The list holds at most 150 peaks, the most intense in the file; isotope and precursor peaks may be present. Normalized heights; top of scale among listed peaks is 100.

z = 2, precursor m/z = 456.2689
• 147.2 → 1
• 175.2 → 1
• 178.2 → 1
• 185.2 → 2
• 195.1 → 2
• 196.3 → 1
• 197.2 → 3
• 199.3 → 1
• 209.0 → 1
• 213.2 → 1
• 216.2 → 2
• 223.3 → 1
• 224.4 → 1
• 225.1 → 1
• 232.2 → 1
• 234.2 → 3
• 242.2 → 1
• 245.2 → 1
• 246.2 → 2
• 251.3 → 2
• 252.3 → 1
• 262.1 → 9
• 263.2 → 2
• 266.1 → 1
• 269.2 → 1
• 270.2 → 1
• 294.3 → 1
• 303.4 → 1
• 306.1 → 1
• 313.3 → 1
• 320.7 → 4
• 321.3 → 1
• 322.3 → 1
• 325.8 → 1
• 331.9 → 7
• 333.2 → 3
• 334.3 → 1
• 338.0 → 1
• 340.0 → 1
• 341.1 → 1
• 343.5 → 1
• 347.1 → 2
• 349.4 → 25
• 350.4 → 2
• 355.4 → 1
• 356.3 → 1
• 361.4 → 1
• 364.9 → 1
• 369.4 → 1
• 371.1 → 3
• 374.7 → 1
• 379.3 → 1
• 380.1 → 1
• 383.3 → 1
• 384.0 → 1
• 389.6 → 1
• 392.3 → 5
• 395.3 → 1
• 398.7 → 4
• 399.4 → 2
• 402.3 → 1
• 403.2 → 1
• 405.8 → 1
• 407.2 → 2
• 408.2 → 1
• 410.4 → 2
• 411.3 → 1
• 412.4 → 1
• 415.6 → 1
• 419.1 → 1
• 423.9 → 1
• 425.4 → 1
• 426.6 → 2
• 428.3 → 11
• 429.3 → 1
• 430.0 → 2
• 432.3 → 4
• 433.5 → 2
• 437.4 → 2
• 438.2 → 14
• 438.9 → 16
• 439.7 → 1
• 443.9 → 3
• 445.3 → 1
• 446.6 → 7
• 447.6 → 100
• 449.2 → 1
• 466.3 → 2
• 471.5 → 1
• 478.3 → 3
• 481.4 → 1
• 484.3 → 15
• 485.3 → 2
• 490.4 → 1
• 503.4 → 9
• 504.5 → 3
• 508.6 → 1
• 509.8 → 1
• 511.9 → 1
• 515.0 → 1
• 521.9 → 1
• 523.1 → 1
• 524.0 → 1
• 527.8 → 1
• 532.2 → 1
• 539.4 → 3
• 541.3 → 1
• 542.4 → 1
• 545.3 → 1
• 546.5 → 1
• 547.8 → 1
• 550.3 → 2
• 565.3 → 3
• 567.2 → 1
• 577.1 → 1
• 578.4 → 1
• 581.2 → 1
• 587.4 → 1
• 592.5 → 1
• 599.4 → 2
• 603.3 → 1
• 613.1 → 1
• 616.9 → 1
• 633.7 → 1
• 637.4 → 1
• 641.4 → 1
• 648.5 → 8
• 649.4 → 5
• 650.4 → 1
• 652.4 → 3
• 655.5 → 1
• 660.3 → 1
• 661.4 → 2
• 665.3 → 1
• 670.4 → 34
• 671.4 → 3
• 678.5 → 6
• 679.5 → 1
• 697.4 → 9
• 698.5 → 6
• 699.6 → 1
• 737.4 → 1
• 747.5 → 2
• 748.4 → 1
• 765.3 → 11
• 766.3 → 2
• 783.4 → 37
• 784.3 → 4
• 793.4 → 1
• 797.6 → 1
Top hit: KIADHLSK (99%)
Modifications: none | Chemical formula: C40H70N12O12 | Mass error: -0.4 ppm | Intensity explained: 50% | Bond coverage: 7 of 7 | Precursor neutral mass: 910.523 Da
Peak labels:
| m/z | ion |
|---|---|
| 234.2 | y2 |
| 484.3 | y4 |
| 599.4 | y5 |
| 670.4 | y6 |
| 783.4 | y7 |
| 392.3 | y7++ |
| 428.3 | b4 |
| 565.3 | b5 |
| 678.5 | b6 |
| 765.3 | b7 |
| 652.4 | y6-H2O |
| 747.5 | b7-H2O |
| 447.6 | parent-H2O++ |
| 429.3 | b4 M+1 |
| 485.3 | y4 M+1 |
| 671.4 | y6 M+1 |
| 679.5 | b6 M+1 |
| 748.4 | b7-H2O M+1 |
| 766.3 | b7 M+1 |
| 784.3 | y7 M+1 |

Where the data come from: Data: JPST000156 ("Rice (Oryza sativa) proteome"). This one is from Oryza sativa. Experimental condition: material: undifferentiated cultured cells; extract: tryptic digest. Proteins were digested with trypsin. These spectra were measured on LTQ Orbitrap. Fragment masses are of low resolution, good to about 0.5 m/z.